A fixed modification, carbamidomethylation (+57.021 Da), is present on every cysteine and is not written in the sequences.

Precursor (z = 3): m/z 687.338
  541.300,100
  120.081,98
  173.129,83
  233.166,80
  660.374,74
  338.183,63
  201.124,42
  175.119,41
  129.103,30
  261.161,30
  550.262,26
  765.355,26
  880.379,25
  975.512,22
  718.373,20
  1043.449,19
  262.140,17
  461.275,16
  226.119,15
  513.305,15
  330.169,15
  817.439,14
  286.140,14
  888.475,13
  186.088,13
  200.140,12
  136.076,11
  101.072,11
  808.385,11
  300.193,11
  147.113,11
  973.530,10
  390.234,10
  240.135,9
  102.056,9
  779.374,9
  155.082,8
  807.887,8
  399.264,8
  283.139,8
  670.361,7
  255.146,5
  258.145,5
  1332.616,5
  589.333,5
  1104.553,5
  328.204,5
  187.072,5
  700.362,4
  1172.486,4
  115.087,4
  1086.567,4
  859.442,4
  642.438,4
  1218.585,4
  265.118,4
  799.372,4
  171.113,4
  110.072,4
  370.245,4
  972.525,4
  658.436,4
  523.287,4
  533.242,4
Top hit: FLGQGPQNNESAVEQAKDK (99%)
Theoretical neutral mass: 2058.9970 Da
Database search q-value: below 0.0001
Neutral mass: 2058.992 Da
Fragment annotation:
- 120.081: imm(F)
- 233.166: a2+
- 129.103: y1-H2O+
- 261.161: b2+
- 975.512: y9+
- 718.373: y6+
- 262.140: y2+
- 461.275: y4+
- 817.439: y7+
- 888.475: y8+
- 101.072: imm(Q)
- 808.385: y15++ isotope
- 147.113: y1+
- 390.234: y3+
- 240.135: internal SAV-H2O
- 102.056: imm(E)
- 779.374: y14++
- 807.887: y15++
- 283.139: internal QGP
- 258.145: internal SAV
- 1332.616: y12+
- 589.333: y5+
- 1104.553: y10+
- 700.362: y6-H2O+
- 1218.585: y11+
- 799.372: y15-NH3++

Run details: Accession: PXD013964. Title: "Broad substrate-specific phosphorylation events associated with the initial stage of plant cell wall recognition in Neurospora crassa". Source species: Neurospora crassa. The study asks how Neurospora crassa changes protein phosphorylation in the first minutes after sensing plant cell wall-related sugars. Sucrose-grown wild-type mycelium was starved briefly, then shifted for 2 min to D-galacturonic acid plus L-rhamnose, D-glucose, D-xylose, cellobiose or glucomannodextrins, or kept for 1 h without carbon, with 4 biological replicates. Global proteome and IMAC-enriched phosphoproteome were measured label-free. Sample conditions: strain: FGSC 2489; genotype: wild type; medium: Vogel's salts, pre-grown on 2% sucrose; treatment: D-xylose; dose: 2 mM; time: 2 minute. Digested with trypsin. Note that the instrument was Q Exactive.